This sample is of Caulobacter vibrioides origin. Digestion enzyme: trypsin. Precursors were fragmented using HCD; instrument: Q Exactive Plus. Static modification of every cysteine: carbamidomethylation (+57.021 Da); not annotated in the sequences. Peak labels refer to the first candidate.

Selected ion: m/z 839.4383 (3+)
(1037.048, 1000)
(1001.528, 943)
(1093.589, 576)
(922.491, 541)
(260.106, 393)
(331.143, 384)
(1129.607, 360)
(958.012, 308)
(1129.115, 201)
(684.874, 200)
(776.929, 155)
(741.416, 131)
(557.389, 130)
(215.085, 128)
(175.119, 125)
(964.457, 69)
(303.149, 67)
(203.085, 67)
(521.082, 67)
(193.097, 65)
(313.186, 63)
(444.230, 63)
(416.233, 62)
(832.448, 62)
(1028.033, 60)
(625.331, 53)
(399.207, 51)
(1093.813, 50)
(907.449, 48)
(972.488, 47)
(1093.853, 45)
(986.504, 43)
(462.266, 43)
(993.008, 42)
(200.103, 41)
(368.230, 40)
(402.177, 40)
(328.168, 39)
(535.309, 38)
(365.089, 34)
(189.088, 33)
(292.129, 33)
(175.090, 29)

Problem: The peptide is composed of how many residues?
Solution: 24 residues.

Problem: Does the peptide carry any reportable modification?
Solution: None.

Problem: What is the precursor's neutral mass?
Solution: Result 2515.293 Da; calc: (m/z − 1.00728) × 3.

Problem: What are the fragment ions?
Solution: int(AM-CO) 175.09; y1 175.12; int(QA) 200.10; int(AM) 203.09; b3 260.11; int(YQ) 292.13; a4 303.15; int(QAI) 313.19; b4 331.14; a5 416.23; b5 444.23; y9 2+ 535.31; y4 557.39; y12 2+ 684.87; y13 2+ 741.42; y14 2+ 776.93; y15-NH3 2+ 832.45; y16 2+ 922.49; y17 2+ 958.01; b10 964.46; y18-NH3 2+ 993.01; y18 2+ 1001.53; y19-H2O 2+ 1028.03; y19 2+ 1037.05; y20 2+ 1093.59; y21 2+ 1129.12; y21 2+ isotope 1129.61

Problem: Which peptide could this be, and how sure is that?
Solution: GAMALASAYQAIGQNPQATDLIRR, 99%